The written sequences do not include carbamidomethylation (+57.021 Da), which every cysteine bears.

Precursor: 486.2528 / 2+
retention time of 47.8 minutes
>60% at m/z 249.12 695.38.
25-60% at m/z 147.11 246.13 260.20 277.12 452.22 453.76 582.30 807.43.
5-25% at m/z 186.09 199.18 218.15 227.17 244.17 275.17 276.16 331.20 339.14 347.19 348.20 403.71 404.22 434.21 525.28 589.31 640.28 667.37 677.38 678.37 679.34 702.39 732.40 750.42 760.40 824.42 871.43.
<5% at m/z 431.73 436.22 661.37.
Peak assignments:
m/z 147.11: y1 +K
m/z 244.17: y2 +P
m/z 331.20: y3 +S
m/z 525.28: y5 +GH
m/z 582.30: y6 +G
m/z 695.38: y7 +L
m/z 348.20: y7++
m/z 824.42: y8 +E
m/z 277.12: b2 +FE
m/z 677.38: y7-H2O
m/z 403.71: y8-H2O++
m/z 249.12: a2
m/z 339.14: int. GGHS
First choice: FELGGHSPK
Confidence in the match: 99%
Chemical formula: C44H66N12O13 | Mass error: +3.9 ppm | Bonds covered: 7 of 8 | Organism: Bdellovibrio bacteriovorus | Order not fixed by the main ion series: G5-H6

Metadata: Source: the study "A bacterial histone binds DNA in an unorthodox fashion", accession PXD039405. Digestion of the proteins employed trypsin. Fragmented using HCD.